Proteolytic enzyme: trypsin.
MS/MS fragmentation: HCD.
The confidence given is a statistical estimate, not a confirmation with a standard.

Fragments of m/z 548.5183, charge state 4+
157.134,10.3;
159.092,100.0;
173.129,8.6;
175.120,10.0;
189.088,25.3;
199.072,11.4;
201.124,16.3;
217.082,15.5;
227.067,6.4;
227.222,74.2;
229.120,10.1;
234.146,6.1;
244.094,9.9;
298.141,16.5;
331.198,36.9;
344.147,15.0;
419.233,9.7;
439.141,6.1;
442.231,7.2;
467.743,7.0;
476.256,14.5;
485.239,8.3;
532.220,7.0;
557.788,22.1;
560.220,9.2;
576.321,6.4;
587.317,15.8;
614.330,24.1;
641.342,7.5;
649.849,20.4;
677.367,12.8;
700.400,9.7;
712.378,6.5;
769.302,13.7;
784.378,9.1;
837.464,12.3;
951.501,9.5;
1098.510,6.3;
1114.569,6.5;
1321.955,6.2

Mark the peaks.
| m/z | ion |
|---|---|
| 234.146 | y2 |
| 331.198 | y3 |
| 587.317 | y5 |
| 700.400 | y6 |
| 837.464 | y7 |
| 419.233 | y7(2+) |
| 951.501 | y8 |
| 476.256 | y8(2+) |
| 1114.569 | y9 |
| 557.788 | y9(2+) |
| 614.330 | y10(2+) |
| 649.849 | y11(2+) |
| 217.082 | b2 |
| 560.220 | b5 |
| 442.231 | y4-NH3 |
| 467.743 | y8-NH3(2+) |
| 641.342 | y11-NH3(2+) |
| 199.072 | b2-H2O |
| 298.141 | b3-H2O |
| 189.088 | a2 |
| 173.129 | int(TV-CO) |
| 201.124 | int(TV) |
| 229.120 | int(VE) |
| 344.147 | int(VED) |
| 159.092 | W immonium |

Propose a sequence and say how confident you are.
DTVEDFWALYNHIQQPSK
Conf.: 99%

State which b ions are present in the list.
b2 and b5.

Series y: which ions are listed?
y2, y3, y5, y6, y7, y8, y9, y10 and y11.

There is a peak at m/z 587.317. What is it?
The signal at m/z 587.317 corresponds to y5, namely the last 5 residues (QQPSK), charge 1+.

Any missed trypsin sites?
No missed sites.